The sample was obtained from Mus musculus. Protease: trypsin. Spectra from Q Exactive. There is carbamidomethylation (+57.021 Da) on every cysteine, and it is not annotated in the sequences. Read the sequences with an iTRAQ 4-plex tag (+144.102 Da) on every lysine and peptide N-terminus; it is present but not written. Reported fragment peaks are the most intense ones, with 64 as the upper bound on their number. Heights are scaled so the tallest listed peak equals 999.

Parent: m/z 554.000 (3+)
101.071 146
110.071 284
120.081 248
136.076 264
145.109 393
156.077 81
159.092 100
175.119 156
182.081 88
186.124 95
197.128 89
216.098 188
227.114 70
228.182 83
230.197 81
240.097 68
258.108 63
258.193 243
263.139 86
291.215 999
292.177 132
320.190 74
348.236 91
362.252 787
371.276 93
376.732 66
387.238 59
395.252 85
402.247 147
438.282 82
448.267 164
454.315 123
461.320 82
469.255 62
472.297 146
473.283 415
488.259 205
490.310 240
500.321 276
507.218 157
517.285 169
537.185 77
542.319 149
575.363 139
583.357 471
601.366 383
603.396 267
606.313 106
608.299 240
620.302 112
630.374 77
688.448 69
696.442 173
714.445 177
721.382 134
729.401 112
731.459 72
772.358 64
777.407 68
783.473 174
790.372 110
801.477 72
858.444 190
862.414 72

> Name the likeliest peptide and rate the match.
IIETLSQQLQAK, probability 99%

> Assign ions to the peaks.
imm. Q (101.07), tag ion (145.11), SQ internal (216.10), a1 (230.20), b1 (258.19), y1 (291.22), y2 (362.25), b2 (371.28), y3-H2O (472.30), y3-NH3 (473.28), y3 (490.31), b3 (500.32), b4-H2O (583.36), b4 (601.37), y4 (603.40), b5-H2O (696.44), b5 (714.45), y5 (731.46), b6-H2O (783.47), b6 (801.48)